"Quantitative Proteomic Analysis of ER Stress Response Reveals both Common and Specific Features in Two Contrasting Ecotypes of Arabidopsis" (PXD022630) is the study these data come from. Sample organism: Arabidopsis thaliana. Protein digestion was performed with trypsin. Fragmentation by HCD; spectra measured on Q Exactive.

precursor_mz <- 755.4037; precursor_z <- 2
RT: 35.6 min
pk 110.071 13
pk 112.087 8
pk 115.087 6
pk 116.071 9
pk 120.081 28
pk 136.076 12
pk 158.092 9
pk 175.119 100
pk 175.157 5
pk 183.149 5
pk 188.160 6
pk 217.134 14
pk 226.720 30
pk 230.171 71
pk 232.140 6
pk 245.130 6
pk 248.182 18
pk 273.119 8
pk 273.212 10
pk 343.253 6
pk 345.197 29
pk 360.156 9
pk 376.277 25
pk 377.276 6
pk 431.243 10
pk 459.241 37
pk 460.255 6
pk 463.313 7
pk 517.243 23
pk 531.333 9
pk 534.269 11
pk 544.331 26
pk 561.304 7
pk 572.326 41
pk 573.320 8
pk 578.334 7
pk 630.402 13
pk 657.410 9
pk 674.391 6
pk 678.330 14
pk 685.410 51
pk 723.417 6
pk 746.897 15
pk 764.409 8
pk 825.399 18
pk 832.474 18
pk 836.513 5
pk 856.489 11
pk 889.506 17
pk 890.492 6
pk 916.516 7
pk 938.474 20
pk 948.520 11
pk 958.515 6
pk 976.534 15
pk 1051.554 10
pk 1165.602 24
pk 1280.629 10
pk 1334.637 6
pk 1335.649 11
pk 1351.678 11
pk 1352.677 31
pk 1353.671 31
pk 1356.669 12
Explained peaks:
y1 +R 175.119
y4 +PFD 534.269
y6 +GS 678.330
y7 +F 825.399
y8 +L 938.474
y9 +I 1051.554
y10 +N 1165.602
b1 +(tmt)-D 345.197
b2 +N 459.241
b3 +I 572.326
b4 +L 685.410
b5 +F 832.474
b6 +G 889.506
b7 +S 976.534
y1-NH3 158.092
y2-NH3 273.119
y4-NH3 517.243
b7-H2O 958.515
a2 431.243
a3 544.331
a4 657.410
internal PF-CO 217.134
internal PF 245.130
internal PFD 360.156
R-NH3 immonium 112.087
F immonium 120.081
whole tag 230.171
b3 isotope 573.320
Top candidate: (tmt)-DNILFGSPFDR
P(correct): 99%
Modified residues: a TMT 6/10/11-plex tag on the N-terminus; Chemical formula: C66[13C]4H105N16[15N]O20; Calculated mass: 1508.7826 Da; Bonds covered: 8 of 10